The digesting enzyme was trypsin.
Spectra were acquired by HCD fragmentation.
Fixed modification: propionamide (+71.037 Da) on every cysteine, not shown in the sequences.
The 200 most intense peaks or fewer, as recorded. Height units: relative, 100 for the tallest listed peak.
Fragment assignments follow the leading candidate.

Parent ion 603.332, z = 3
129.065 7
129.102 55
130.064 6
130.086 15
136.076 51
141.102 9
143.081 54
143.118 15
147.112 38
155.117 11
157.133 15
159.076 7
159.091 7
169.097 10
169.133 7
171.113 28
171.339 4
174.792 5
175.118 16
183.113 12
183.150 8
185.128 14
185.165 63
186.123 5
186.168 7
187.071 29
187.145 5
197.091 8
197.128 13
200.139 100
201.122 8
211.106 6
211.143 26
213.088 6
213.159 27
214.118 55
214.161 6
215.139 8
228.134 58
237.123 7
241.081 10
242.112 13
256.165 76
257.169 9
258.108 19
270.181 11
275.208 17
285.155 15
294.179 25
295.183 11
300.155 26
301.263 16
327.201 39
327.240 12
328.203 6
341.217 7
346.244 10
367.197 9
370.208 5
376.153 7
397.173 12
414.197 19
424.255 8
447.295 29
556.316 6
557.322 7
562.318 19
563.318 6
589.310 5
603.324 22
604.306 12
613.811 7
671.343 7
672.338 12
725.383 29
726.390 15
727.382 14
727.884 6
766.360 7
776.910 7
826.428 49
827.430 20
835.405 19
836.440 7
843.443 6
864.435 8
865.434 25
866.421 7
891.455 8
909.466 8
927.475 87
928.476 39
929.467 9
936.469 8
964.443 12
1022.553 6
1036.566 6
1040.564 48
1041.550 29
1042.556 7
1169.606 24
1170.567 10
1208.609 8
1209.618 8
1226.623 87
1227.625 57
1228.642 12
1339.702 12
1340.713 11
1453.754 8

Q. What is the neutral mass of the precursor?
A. It is 1806.974 Da, since (m/z − 1.00728) × 3 gives that value.

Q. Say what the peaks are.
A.
y1 +K: 147.11
y2 +K: 275.21
y3 +A: 346.24
y4 +T: 447.30
y5 +D: 562.32
y6 +Y: 725.38
y7 +T: 826.43
y8 +T: 927.48
y9 +L: 1040.56
y10 +E: 1169.61
y11 +G: 1226.62
y11^2: 613.81
y12 +L: 1339.70
y13 +N: 1453.75
y13^2: 727.38
y14^2 +V: 776.91
b2 +AA: 143.08
b3 +L: 256.17
y1-18: 129.10
y1-17: 130.09
y8-18: 909.47
y9-18: 1022.55
y11-18: 1208.61
y11-17: 1209.62
int. NLG: 285.16
int. LGE: 300.16
int. LVN: 327.20
int. NLGE: 414.20
immonium Y: 136.08
b3 iso1: 257.17
int. LVN iso1: 328.20
y5 iso1: 563.32
y6 iso1: 726.39
y13^2 iso1: 727.88
y7 iso1: 827.43
y8 iso1: 928.48
y11 iso1: 1227.63
y12 iso1: 1340.71

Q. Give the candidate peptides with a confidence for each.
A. {"AALVNLGELTTYDTAKK": "99%"}

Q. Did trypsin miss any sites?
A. The sequence shows 1: after K16.